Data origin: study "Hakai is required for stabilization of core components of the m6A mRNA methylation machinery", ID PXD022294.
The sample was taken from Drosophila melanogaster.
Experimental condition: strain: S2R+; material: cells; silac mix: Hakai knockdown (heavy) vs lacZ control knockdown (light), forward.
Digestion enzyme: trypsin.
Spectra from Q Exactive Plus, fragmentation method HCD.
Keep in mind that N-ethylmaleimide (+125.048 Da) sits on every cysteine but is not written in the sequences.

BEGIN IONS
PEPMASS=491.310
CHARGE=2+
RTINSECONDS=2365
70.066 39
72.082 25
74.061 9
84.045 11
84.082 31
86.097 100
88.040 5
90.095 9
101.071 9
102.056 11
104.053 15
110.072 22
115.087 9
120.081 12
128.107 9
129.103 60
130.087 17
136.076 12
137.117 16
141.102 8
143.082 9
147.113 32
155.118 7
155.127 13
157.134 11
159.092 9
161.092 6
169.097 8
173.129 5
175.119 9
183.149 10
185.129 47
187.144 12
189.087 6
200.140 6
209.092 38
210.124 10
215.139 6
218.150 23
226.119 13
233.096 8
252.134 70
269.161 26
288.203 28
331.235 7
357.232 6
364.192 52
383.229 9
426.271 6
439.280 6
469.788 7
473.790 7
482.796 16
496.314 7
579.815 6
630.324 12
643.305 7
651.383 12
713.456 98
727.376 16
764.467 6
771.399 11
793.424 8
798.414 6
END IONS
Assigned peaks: y1 = 147.113; y2 = 218.150; y3 = 331.235; y7 = 713.456; y7²⁺ = 357.232; b2 = 269.161; b6 = 651.383; b7 = 764.467; y1-H2O = 129.103; y1-NH3 = 130.087; y2-H2O = 200.140; b2-NH3 = 252.134; p-NH3²⁺ = 482.796; internal-PTAI = 383.229; internal-PTAII = 496.314; imm. P = 70.066; imm. T = 74.061; imm. K-NH3 = 84.082; imm. L/I = 86.097
Interpretation: [Delta:H(2)C(2)]-NKPTAIIAK [80%]; another sequence or form [20%]
Observed mass: 980.605 Da